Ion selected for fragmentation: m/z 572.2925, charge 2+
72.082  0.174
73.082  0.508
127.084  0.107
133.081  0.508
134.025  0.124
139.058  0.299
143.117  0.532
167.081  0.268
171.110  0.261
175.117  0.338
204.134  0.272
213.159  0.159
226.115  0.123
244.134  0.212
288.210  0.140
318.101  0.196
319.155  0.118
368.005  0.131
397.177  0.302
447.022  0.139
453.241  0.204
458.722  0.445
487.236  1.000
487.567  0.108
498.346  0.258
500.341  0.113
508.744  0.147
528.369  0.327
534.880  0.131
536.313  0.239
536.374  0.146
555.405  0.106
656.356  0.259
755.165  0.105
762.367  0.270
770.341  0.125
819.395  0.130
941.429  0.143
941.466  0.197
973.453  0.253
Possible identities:
#1 AVGPGATDRDGK (confident)
Modifications: none
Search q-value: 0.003
Source protein: Protein groES (L484_013551, W9R2W1)
Neutral mass: 1142.570 Da
Stretches of unproven order: A1-V2, T7-R9, G11-K12
Peak identities:
  72.082 immonium V
  143.117 a2
  171.110 b2
  204.134 y2
  226.115 int(PGA)
  319.155 y3
  453.241 b6
  458.722 y9^2+
  487.236 y10^2+
  762.367 y7
  819.395 y8
  973.453 y10

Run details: Biological source: Morus alba. Experimental condition: material: suspension culture cells; extract: total protein, phenol extraction, tryptic digest; time: 48 h. The peptides come from proteins digested with trypsin. The measurements used 6550 iFunnel Q-TOF LC/MS as the mass spectrometer and CID for fragmentation.